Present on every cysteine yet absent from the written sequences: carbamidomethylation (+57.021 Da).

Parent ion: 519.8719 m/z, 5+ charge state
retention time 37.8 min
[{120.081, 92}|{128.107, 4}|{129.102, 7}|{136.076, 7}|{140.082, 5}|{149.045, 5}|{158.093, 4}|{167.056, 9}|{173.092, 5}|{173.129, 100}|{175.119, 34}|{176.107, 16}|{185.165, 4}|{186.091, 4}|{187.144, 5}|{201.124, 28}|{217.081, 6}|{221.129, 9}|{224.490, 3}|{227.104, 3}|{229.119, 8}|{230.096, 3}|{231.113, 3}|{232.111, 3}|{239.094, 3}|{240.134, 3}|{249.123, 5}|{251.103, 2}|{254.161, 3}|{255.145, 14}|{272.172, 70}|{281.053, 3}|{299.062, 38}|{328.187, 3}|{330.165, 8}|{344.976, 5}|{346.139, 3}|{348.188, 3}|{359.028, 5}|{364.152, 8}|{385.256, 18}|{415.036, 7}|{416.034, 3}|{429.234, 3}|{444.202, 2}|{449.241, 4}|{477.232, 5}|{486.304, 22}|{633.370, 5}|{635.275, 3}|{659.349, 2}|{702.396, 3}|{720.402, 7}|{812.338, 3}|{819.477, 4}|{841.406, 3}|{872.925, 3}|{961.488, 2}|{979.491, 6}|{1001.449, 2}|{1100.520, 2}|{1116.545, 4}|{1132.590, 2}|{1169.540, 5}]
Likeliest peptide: SLFTDLVAEKDLFHCVSFTLPR [very high]
Modified residues: only the fixed ones | Chemical formula: C119H183N29O34S | Monoisotopic mass: 2594.3203 Da | Precursor error: +1.1 ppm | Share of listed intensity explained: 73% | Backbone bonds with an ion: 12 of 21 | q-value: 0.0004 | Taxon: Homo sapiens | Measured neutral mass: 2594.323 Da
Marked peaks: 120.08 imm(F), 158.09 y1-NH3, 173.13 a2, 175.12 y1, 201.12 b2, 217.08 internal TD, 221.13 internal FT-CO, 229.12 internal DL, 231.11 internal FT-H2O, 249.12 internal FT, 254.16 y2-H2O, 255.15 y2-NH3, 272.17 y2, 328.19 internal DLV, 330.17 internal TDL, 346.14 internal FTD-H2O, 348.19 b3, 364.15 internal FTD, 385.26 y3, 429.23 internal TDLV, 449.24 b4, 477.23 internal LFTD, 486.30 y4, 633.37 y5, 659.35 b6-H2O, 702.40 y6-H2O, 720.40 y6, 819.48 y7, 961.49 y8-H2O, 979.49 y8, 1116.55 y9

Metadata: The material is from Homo sapiens. Experimental condition: material: serum; clinical group: HLA-conferred type 1 diabetes risk; time: time of delivery. Protease for the digest: trypsin. MS/MS on Q Exactive HF, fragmentation by HCD.